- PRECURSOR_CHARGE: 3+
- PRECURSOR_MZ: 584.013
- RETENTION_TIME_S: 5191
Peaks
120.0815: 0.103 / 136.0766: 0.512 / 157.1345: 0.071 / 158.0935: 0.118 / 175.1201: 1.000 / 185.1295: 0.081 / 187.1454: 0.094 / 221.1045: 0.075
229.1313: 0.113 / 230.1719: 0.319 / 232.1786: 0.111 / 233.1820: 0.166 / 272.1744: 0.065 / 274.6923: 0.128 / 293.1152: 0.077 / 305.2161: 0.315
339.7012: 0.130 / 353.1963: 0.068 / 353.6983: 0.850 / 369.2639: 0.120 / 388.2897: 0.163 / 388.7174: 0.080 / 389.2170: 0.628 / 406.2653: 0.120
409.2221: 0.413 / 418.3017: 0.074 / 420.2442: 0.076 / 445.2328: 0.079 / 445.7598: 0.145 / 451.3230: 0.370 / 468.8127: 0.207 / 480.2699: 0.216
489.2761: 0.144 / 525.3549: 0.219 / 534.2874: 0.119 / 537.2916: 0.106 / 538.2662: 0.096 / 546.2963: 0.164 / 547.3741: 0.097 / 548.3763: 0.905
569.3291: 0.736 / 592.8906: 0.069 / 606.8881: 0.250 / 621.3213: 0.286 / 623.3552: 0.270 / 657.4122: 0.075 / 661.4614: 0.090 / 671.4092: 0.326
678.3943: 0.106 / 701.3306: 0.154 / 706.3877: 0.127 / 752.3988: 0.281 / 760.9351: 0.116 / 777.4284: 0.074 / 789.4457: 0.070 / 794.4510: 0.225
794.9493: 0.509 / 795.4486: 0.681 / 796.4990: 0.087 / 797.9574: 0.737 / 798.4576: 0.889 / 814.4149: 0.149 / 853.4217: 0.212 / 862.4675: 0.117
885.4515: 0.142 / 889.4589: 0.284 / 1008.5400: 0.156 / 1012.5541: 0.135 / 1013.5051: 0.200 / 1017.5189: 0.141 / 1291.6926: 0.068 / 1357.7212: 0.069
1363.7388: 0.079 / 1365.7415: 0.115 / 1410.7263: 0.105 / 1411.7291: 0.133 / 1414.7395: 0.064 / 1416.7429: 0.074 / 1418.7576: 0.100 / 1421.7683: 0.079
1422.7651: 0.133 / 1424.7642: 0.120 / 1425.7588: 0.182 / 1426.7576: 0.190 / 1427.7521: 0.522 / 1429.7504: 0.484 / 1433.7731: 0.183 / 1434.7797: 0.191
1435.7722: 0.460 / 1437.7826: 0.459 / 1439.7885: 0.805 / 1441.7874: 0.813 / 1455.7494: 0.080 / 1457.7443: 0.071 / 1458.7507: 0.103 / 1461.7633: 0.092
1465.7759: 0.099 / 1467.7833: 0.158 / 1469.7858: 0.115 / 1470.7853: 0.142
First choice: (tmtpro)-K(tmtpro)QALYEYAR, 99%
Chemical formula: C68[13C]14H130N16[15N]4O21; Explained intensity: 19%; Taxon: Mus musculus; Precursor neutral mass: 1749.017 Da; Order not fixed by the main ion series: Y7-A8
Labelled peaks: {"y1": 175.1201, "y3": 409.2221, "y4": 538.2662, "y5": 701.3306, "y6": 814.4149, "y7": 885.4515, "y8": 1013.5051, "b1 2+": 369.2639, "b3 2+": 468.8127, "b4 2+": 525.3549, "b5 2+": 606.8881, "b6 2+": 671.4092, "y1-NH3": 158.0935, "y2-NH3": 229.1313, "Y immonium": 136.0766, "intact tag": 305.2161}

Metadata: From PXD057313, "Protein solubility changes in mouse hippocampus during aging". This one is from Mus musculus. Recorded for this sample: run type: fraction series; material: hippocampus; fraction: 13. Digestion: trypsin. Tandem mass spectra were obtained on Orbitrap Exploris 480 by means of HCD fragmentation.